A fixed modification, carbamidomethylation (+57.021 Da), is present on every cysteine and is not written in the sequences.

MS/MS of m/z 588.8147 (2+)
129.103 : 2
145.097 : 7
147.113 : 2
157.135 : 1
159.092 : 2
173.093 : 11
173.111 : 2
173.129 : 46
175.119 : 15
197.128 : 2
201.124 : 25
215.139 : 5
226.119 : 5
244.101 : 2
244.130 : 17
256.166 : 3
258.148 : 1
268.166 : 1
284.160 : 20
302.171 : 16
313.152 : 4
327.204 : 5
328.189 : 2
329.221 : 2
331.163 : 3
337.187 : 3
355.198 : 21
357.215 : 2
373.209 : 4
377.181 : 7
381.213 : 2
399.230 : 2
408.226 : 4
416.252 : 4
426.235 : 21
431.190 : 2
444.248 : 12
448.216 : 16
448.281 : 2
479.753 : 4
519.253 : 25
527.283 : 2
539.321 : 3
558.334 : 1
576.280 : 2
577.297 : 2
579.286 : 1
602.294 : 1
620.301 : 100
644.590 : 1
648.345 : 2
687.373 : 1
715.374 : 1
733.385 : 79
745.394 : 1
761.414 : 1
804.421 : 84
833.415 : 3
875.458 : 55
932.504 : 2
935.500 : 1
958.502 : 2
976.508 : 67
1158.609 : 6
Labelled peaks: 175.119 [y1 +R] | 377.181 [y3 +SD] | 448.216 [y4 +A] | 519.253 [y5 +A] | 620.301 [y6 +T] | 733.385 [y7 +I] | 804.421 [y8 +A] | 875.458 [y9 +A] | 976.508 [y10 +T] | 201.124 [b2 +SL] | 302.171 [b3 +T] | 373.209 [b4 +A] | 444.248 [b5 +A] | 431.190 [y4-NH3] | 602.294 [y6-H2O] | 715.374 [y7-H2O] | 958.502 [y10-H2O] | 479.753 [y10-H2O++] | 284.160 [b3-H2O] | 355.198 [b4-H2O] | 426.235 [b5-H2O] | 539.321 [b6-H2O] | 173.129 [a2] | 416.252 [a5] | 145.097 [int TA-CO] | 173.093 [int TA] | 197.128 [int LT-H2O] | 215.139 [int LT] | 226.119 [int TAA-H2O] | 244.130 [int TAA] | 256.166 [int AAI] | 331.163 [int TAAS] | 357.215 [int LTAA]
Proposed peptides:
  SLTAAITAASDR: 99%
Formula: C48H85N15O19
Monoisotopic mass: 1175.6146 Da
Precursor error: +0.2 ppm
Bond coverage: 9 of 11
Precursor neutral mass: 1175.615 Da
Order not fixed by the main ion series: S1-L2, S10-D11

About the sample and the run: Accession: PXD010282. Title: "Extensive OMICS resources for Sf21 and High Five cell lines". The study's record names Spodoptera frugiperda and Trichoplusia ni. Sample details: strain: High Five; material: cells; extract: tryptic peptides, high pH reversed-phase prefractionated; method: MaxQuant Andromeda peak list, HCD FTMS. Proteins were proteolysed with trypsin. Fragment peaks have been charge-reduced to 1+ wherever their charge could be determined.